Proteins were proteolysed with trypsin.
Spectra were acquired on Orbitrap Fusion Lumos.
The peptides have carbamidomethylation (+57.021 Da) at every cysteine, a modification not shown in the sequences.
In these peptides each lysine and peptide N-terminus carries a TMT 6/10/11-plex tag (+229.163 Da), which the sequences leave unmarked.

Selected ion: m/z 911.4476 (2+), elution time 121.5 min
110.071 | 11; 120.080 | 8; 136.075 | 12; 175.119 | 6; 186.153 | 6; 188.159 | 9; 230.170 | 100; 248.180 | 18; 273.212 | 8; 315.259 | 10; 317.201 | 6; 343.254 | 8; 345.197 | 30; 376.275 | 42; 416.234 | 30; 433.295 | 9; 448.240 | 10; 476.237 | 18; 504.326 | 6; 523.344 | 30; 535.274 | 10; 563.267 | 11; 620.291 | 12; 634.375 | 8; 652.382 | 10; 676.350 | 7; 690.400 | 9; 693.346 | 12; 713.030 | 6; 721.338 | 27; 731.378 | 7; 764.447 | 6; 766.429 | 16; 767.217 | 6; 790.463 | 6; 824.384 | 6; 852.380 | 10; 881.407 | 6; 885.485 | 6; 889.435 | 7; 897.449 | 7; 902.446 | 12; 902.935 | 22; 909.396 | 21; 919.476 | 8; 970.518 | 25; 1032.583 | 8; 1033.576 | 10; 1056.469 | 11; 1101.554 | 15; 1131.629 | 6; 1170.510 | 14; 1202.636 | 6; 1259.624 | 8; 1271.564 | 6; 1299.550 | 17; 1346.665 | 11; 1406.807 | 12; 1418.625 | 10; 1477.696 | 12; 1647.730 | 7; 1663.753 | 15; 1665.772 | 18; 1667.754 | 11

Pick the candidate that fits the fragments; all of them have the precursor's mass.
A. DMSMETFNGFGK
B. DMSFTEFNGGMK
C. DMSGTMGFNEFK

C

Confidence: confident
Peak assignments:
120.080: imm(F)
230.170: intact tag
317.201: a1
345.197: b1
376.275: y1
448.240: a2
476.237: b2
523.344: y2
535.274: a3
563.267: b3
620.291: b4
634.375: y3-H2O
652.382: y3
693.346: a5
721.338: b5
766.429: y4
824.384: a6
852.380: b6
881.407: a7
902.446: p-H2O++
902.935: p-NH3++
909.396: b7
970.518: y6
1056.469: b8
1101.554: y7
1170.510: b9
1259.624: y9
1271.564: a10
1299.550: b10
1346.665: y10
1477.696: y11